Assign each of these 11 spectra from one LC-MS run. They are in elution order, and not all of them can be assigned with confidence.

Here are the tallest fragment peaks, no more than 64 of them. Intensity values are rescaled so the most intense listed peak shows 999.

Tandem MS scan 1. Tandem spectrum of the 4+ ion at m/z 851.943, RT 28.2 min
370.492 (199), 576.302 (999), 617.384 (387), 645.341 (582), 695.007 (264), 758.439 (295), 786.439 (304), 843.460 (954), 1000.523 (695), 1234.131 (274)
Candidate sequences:
1. [TMT6plex]-GMTGPIGPP[Oxidation]GPAGAP[Oxidation]GDK[TMT6plex]GESGAQGLVGPTGAR | very low
Explained peaks: [(576.30, "b4"), (758.44, "a6"), (786.44, "b6"), (843.46, "b7")]

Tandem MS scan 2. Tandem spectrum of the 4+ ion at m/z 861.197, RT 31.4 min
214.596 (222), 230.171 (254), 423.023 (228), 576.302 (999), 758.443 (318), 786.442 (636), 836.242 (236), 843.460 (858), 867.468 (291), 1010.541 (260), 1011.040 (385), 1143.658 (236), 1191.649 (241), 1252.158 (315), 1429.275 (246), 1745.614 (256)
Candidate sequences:
1. [TMT6plex]-GMTGPIGPP[Oxidation]GPSGAP[Oxidation]GDK[TMT6plex]GEPGAVGPP[Oxidation]GLTGPR | very low
Explained peaks: [(230.17, "whole tag"), (576.30, "b4"), (758.44, "a6"), (786.44, "b6"), (843.46, "b7"), (867.47, "y9"), (1010.54, "y19 2+"), (1011.04, "y19 2+ isotope"), (1191.65, "y13")]

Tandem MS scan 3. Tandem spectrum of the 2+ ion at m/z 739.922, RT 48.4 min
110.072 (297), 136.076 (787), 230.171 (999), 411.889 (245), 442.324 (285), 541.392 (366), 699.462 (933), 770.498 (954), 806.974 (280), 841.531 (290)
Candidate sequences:
1. [TMT6plex]-VLVTGAAGQIAYS | high
PTMs: a TMT 6/10/11-plex tag on the N-terminus
Bond coverage: 5 of 12
Explained peaks: [(136.08, "Imm-Y"), (230.17, "whole tag"), (442.32, "b2"), (541.39, "b3"), (699.46, "b5"), (770.50, "b6"), (841.53, "b7")]

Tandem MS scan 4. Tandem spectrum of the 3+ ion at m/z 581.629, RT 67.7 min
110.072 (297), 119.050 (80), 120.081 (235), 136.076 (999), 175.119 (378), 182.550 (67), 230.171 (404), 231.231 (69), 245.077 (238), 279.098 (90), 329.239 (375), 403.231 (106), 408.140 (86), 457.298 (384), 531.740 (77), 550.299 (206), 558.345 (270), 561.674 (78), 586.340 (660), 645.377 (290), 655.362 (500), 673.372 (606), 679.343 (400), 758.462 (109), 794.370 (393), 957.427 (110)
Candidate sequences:
1. [TMT6plex]-VQESIYDEFVER | very high
PTMs: a TMT 6/10/11-plex tag on the N-terminus
Bond coverage: 10 of 11
Explained peaks: [(120.08, "Imm-F"), (136.08, "Imm-Y"), (175.12, "y1"), (230.17, "whole tag"), (245.08, "int(DE)"), (279.10, "int(YD)"), (329.24, "b1"), (403.23, "y3"), (408.14, "int(YDE)"), (457.30, "b2"), (550.30, "y4"), (558.35, "a3"), (586.34, "b3"), (645.38, "a4"), (655.36, "b4-H2O"), (673.37, "b4"), (679.34, "y5"), (794.37, "y6"), (957.43, "y7")]

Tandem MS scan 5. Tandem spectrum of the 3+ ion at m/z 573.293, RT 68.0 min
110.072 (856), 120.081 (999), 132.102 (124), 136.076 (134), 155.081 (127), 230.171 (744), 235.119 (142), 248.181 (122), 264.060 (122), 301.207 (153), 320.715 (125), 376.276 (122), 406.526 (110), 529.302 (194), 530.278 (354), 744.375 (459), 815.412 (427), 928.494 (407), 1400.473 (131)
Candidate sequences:
1. [TMT6plex]-ANDVDAIHPGYGFL | high
PTMs: a TMT 6/10/11-plex tag on the N-terminus
Bond coverage: 6 of 13
From protein: Pyruvate carboxylase (pcxa, A0A0R4IFJ4)
Protein positions: 110-123
Explained peaks: [(110.07, "Imm-H"), (120.08, "Imm-F"), (132.10, "y1"), (136.08, "Imm-Y"), (155.08, "int(PG)"), (230.17, "whole tag"), (235.12, "int(HP)"), (301.21, "b1"), (530.28, "b3"), (744.38, "b5"), (815.41, "b6"), (928.49, "b7")]

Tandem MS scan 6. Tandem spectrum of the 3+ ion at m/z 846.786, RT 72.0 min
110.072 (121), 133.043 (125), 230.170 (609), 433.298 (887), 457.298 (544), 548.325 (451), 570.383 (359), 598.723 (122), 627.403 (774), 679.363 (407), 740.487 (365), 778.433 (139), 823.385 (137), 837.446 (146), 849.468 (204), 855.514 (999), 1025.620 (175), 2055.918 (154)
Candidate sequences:
1. [TMT6plex]-GAVIGIDLGTTNSC[Carbamidomethyl]VAVMDGK[TMT6plex] selected as M+2 | very high
PTMs: a TMT 6/10/11-plex tag on the N-terminus, carbamidomethylation on C14 and a TMT 6/10/11-plex tag on K21
Bond coverage: 11 of 20
From protein: Stress-70 protein, mitochondrial (hspa9, Q5XJ12)
Protein positions: 56-76
Explained peaks: [(133.04, "Imm-C(cam)"), (230.17, "whole tag"), (433.30, "y2"), (457.30, "b3"), (548.33, "y3"), (570.38, "b4"), (627.40, "b5"), (679.36, "y4"), (740.49, "b6"), (778.43, "y5"), (849.47, "y6"), (855.51, "b7"), (1025.62, "b9")]

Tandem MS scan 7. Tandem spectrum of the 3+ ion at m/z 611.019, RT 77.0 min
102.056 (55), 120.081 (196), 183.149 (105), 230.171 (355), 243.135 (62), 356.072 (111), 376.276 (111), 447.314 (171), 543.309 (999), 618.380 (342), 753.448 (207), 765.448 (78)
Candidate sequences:
1. [TMT6plex]-QANPILEAFGNAK[TMT6plex] | very high
PTMs: a TMT 6/10/11-plex tag on the N-terminus and a TMT 6/10/11-plex tag on K13
Bond coverage: 6 of 12
Explained peaks: [(102.06, "Imm-E"), (120.08, "Imm-F"), (230.17, "whole tag"), (243.14, "int(LE)"), (376.28, "y1"), (447.31, "y2"), (543.31, "b3"), (618.38, "y4"), (753.45, "b5"), (765.45, "y5")]

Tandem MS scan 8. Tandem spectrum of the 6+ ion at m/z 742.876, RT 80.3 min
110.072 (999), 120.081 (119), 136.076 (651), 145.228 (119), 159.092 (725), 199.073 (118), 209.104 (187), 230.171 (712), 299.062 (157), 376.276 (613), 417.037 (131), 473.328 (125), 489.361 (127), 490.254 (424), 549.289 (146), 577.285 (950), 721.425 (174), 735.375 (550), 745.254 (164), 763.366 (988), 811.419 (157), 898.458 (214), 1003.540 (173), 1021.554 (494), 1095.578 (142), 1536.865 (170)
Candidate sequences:
1. [TMT6plex]-EMSWIADTYANTIAHTDINAHAC[Carbamidomethyl]VTGK[TMT6plex]PISQGGIHGR selected as M+1 | low
2. [TMT6plex]-EMSWIADTYANTIAHTDIN[Deamidated]AHAC[Carbamidomethyl]VTGK[TMT6plex]PISQGGIHGR | very low
Explained peaks (top candidate): [(110.07, "Imm-H"), (136.08, "Imm-Y"), (159.09, "Imm-W"), (209.10, "int(AH)"), (230.17, "whole tag"), (490.25, "b2"), (549.29, "a3"), (577.29, "b3"), (735.38, "a4"), (763.37, "b4"), (811.42, "y8"), (1003.54, "y10-H2O"), (1021.55, "y10")]

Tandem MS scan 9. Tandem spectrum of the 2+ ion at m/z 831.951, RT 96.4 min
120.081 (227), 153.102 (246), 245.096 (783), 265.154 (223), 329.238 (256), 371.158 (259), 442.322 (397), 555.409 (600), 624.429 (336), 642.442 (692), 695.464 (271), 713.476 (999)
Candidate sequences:
1. [TMT6plex]-VIISAP[Oxidation]SADAPMFV | very low
2. [TMT6plex]-VIISAPSADAP[Oxidation]MFV | very low
3. [TMT6plex]-VIISAPSADAPM[Oxidation]FV | very low
From protein: Glyceraldehyde-3-phosphate dehydrogenase (gapdh, Q5XJ10)
Protein positions: 117-130
Explained peaks (top candidate): [(120.08, "Imm-F"), (265.15, "y2"), (329.24, "b1"), (442.32, "b2"), (555.41, "b3"), (624.43, "b4-H2O"), (642.44, "b4"), (695.46, "b5-H2O"), (713.48, "b5")]

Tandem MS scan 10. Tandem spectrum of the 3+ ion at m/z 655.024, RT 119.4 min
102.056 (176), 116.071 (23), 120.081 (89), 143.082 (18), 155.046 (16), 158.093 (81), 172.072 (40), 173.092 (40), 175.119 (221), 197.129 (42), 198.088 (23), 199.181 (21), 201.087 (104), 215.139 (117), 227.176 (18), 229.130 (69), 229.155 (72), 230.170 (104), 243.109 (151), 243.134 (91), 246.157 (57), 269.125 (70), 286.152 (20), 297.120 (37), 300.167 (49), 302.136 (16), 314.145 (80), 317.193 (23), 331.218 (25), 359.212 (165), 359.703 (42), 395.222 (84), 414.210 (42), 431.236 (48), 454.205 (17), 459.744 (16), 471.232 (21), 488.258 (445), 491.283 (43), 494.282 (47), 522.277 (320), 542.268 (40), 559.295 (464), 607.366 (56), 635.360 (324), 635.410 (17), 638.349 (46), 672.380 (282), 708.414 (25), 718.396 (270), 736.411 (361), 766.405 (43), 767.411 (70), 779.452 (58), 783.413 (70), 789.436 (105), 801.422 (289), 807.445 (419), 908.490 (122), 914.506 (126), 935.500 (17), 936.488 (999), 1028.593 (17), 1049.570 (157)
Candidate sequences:
1. [TMT6plex]-EYLTAEILELAGNAAR | very high
PTMs: a TMT 6/10/11-plex tag on the N-terminus
Bond coverage: 15 of 15
Explained peaks: [(102.06, "Imm-E"), (143.08, "int(AA)"), (158.09, "y1-NH3"), (172.07, "int(GN)"), (173.09, "int(TA)"), (175.12, "y1"), (197.13, "int(LT-H2O)"), (199.18, "int(IL-CO)"), (201.09, "int(AE)"), (215.14, "int(LT)"), (227.18, "int(IL)"), (229.13, "y2-NH3"), (230.17, "whole tag"), (243.11, "int(AGN)"), (243.13, "int(EI)"), (246.16, "y2"), (300.17, "y3-NH3"), (302.14, "int(TAE)"), (314.15, "int(AGNA)"), (317.19, "y3"), (331.22, "a1"), (359.21, "b1"), (414.21, "y4-NH3"), (431.24, "y4"), (471.23, "y5-NH3"), (488.26, "y5"), (494.28, "a2"), (522.28, "b2"), (542.27, "y6-NH3"), (559.30, "y6"), (607.37, "a3"), (635.36, "b3"), (672.38, "y7"), (708.41, "a4"), (718.40, "b4-H2O"), (736.41, "b4"), (779.45, "a5"), (783.41, "y8-H2O"), (789.44, "b5-H2O"), (801.42, "y8"), (807.45, "b5"), (908.49, "a6"), (914.51, "y9"), (936.49, "b6"), (1049.57, "b7")]

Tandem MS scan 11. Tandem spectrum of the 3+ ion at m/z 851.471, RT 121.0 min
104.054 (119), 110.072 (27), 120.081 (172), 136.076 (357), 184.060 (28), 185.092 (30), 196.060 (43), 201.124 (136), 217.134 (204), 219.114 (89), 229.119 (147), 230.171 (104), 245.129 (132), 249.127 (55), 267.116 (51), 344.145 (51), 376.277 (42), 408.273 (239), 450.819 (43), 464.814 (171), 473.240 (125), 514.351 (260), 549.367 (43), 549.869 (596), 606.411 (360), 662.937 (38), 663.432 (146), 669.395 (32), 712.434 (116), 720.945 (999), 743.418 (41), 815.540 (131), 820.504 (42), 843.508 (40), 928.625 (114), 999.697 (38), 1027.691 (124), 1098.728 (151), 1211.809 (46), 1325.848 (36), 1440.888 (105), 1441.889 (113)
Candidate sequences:
1. [TMT6plex]-K[TMT6plex]VEIVAINDPFIDLDYMV | high
PTMs: a TMT 6/10/11-plex tag on the N-terminus and a TMT 6/10/11-plex tag on K1
Bond coverage: 8 of 17
From protein: Glyceraldehyde-3-phosphate dehydrogenase (gapdh, Q5XJ10)
Protein positions: 25-42
Explained peaks: [(104.05, "Imm-M"), (120.08, "Imm-F"), (136.08, "Imm-Y"), (201.12, "int(VE-CO)"), (217.13, "int(PF-CO)"), (229.12, "int(VE)"), (230.17, "whole tag"), (245.13, "int(PF)"), (249.13, "y2"), (344.15, "int(DLD)"), (408.27, "b3 2+"), (464.81, "b4 2+"), (473.24, "int(DPFI)"), (514.35, "b5 2+"), (549.87, "b6 2+"), (606.41, "b7 2+"), (663.43, "b8 2+"), (712.43, "b9-NH3 2+"), (720.95, "b9 2+"), (815.54, "b3"), (928.63, "b4"), (999.70, "a5"), (1027.69, "b5"), (1098.73, "b6"), (1211.81, "b7"), (1325.85, "b8"), (1440.89, "b9"), (1441.89, "b9 isotope")]

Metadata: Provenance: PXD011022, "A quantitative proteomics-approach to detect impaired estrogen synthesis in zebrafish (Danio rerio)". Sample from Danio rerio. Sample conditions: material: liver; time: 21 days exposure. Proteins were subjected to digestion with trypsin. Acquisition instrument: Q Exactive.